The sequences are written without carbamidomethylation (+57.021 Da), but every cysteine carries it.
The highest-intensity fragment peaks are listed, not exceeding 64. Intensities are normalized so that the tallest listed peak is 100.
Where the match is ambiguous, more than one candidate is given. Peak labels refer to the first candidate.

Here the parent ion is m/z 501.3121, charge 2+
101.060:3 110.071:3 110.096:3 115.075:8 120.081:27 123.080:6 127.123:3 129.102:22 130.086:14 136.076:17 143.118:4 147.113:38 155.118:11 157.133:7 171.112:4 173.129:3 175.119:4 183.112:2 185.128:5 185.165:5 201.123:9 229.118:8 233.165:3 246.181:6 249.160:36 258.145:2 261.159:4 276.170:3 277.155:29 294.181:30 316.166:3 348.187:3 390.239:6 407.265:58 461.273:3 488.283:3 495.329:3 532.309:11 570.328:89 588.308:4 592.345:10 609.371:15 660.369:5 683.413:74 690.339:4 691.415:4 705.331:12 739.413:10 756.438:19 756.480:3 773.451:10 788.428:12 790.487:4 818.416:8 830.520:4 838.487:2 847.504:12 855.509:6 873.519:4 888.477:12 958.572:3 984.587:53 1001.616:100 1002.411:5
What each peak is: 147.113 y1 | 246.181 y2 | 691.415 y6 | 790.487 y7 | 847.504 y8 | 155.118 b1 | 495.329 b5 | 609.371 b6 | 756.438 b7 | 855.509 b8 | 129.102 y1-H2O | 130.086 y1-NH3 | 773.451 y7-NH3 | 294.181 b3-NH3 | 183.112 b4-NH3(2+) | 592.345 b6-NH3 | 739.413 b7-NH3 | 838.487 b8-NH3 | 127.123 a1 | 1001.616 p | 120.081 imm F
Rank 1: [Delta:H(2)C(2)]-KGVAINFVK
Reliability: medium, 75%

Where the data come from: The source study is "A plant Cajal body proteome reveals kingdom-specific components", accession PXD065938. This sample is of Nicotiana benthamiana origin. Experimental condition: material: leaf nuclear fractions and isolated Cajal bodies; extract: fluorescence-activated sorted nuclei and particles, crosslink reversed; method: label-free, Orbitrap Exploris 480, top20 HCD; pooled peak list. Proteolysis was carried out with trypsin. These are deconvoluted peaks, so an ion of higher charge, the precursor included, can appear at its 1+ m/z.